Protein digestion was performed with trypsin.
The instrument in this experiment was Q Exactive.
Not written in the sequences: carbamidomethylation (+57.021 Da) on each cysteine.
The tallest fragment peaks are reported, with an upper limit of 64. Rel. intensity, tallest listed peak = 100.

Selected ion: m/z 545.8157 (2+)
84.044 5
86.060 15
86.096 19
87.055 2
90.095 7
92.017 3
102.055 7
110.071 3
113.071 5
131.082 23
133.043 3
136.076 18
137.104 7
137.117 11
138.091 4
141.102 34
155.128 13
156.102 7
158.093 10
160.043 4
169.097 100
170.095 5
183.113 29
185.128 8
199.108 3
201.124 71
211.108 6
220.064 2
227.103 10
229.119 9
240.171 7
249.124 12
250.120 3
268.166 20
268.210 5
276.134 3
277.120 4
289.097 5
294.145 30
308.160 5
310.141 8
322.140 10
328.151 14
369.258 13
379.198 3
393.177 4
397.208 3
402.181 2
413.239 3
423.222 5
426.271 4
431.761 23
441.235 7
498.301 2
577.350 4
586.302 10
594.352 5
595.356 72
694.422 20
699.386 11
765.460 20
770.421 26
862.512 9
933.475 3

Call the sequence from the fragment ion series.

In neutral form, the 2+ precursor at m/z 545.8157 has a mass of 1089.617 Da.

y ions in order from the C-terminus, measured from water plus a proton (19.018):
y1 155.128: +136.110 = K(+8.01)
y2 268.210: +113.082 = L/I
y3 369.258: +101.048 = T
y4 498.301: +129.043 = E
y5 595.356: +97.055 = P
y6 694.422: +99.066 = V
y7 765.460: +71.038 = A
y8 862.512: +97.052 = P
Going from the last y ion to the whole peptide (MH+): 228.11 = maybe D + L/I, or E + V, or M + P; order not shown

b series (read from the N-terminus; start 1.007, a proton):
b2 229.119: +228.112 = maybe D + L/I, or E + V, or M + P; order not shown
b4 397.208: +168.089 = maybe A + P; order not shown

That gives (228.112 Da)PAVPETLK[+8.0142]; these steps do not settle the rest. L is written for L/I.

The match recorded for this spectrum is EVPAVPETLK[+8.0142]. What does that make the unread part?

228.112 = EV (calculated 228.111)
Peptide mass: 1089.616 Da (calculated).

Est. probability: 99%
Peak identities:
84.04,E-H2O immonium
86.10,L/I immonium
102.06,a1
137.12,y1-H2O
155.13,y1
201.12,a2
211.11,b2-H2O
229.12,b2
268.17,int(VPA)
268.21,y2
308.16,b3-H2O
310.14,int(PET-H2O)
328.15,int(PET)
369.26,y3
379.20,b4-H2O
397.21,b4
431.76,y8++
441.24,int(PETL)
498.30,y4
595.36,y5
694.42,y6
765.46,y7
862.51,y8